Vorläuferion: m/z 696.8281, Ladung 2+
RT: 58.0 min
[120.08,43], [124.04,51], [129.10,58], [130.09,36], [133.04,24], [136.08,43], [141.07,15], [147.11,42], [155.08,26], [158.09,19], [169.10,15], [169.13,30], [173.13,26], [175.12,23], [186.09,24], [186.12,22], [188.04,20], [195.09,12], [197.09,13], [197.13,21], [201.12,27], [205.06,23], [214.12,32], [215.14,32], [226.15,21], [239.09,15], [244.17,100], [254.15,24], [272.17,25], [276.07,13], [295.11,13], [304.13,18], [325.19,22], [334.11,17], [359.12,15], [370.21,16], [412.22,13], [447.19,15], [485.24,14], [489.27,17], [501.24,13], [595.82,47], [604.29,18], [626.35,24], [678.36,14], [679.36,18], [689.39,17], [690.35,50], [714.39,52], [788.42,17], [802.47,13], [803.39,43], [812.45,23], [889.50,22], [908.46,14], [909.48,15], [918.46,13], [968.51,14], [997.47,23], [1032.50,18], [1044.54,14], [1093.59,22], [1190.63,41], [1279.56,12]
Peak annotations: y2 (244.17), y1-H2O (129.10), y6 (690.35), y1 (147.11), y1-NH3 (130.09), b2 (201.12), a2 (173.13), imm. C(cam) (133.04), y6-CH4SO (626.35), y2-H2O (226.15), y9 (1032.50), y9-CH4SO (968.51), y11 (1279.56)
Sequences that fit:
- ISC[Carbamidomethyl]DNLGM[Oxidation]ELPK 0.99
Molecular formula: C57H97N15O21S2; Theoretical neutral mass: 1391.6425 Da; Matched intensity: 28%; Cleavages seen: 6 of 11; Precursor neutral mass: 1391.642 Da; Order not shown by the fragments: D4-L6, G7-L10

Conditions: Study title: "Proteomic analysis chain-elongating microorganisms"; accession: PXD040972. The sample: organism: Clostridium kluyveri-dominated enrichment culture; material: cell pellet; medium: mineral medium. enzyme=trypsin. Acquired on Q Exactive with HCD.